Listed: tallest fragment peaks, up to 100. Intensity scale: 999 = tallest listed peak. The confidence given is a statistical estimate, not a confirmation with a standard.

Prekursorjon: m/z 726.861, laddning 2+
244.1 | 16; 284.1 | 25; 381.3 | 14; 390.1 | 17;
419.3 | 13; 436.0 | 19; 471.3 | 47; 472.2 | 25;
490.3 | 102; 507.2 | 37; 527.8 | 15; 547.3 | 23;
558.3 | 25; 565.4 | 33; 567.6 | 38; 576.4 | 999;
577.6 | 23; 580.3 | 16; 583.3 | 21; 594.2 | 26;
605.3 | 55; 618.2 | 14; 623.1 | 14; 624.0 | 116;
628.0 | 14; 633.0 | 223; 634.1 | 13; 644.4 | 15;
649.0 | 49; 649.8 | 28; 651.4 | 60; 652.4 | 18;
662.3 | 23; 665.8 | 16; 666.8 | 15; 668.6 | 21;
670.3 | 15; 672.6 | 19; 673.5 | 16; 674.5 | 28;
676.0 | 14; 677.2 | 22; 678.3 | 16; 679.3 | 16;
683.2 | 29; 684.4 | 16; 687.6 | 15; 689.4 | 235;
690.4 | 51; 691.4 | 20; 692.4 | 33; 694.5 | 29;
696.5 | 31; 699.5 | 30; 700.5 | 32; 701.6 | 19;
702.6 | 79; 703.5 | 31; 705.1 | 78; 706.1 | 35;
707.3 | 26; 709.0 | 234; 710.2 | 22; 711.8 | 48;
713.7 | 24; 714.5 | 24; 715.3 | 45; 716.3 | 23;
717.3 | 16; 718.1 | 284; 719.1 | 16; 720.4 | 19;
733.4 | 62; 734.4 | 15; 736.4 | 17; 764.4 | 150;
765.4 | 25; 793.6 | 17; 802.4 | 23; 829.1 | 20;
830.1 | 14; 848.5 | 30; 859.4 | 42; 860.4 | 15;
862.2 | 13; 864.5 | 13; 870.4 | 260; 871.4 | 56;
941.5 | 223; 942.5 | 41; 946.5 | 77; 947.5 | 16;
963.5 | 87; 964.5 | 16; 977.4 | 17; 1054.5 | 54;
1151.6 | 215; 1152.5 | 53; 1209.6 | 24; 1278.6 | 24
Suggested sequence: [Carbamyl]-YGSGVSGIPYGQPK (prob. 0.40)
Precursor neutral mass: 1451.707 Da
Assignments:
- 490.3: b5-NH3
- 507.2: b5
- 576.4: b6-H2O
- 577.6: b6-H2O M+1
- 594.2: b6
- 624.0: y13++
- 651.4: b7
- 652.4: b7 M+1
- 689.4: y6
- 690.4: y6 M+1
- 718.1: precursor-H2O++
- 764.4: b8
- 765.4: b8 M+1
- 802.4: y7
- 859.4: y8
- 860.4: y8 M+1
- 946.5: y9
- 947.5: y9 M+1
- 1209.6: b12
- 1278.6: a13

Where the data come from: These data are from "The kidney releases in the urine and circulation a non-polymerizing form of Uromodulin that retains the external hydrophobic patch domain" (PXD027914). Sampled organism(s): Homo sapiens. The sample: method: Orbitrap Fusion Lumos, trypsin digest, CID. Proteolytic enzyme: trypsin. Spectra were acquired by CID fragmentation. Expect fragment mass errors of up to 0.5 m/z.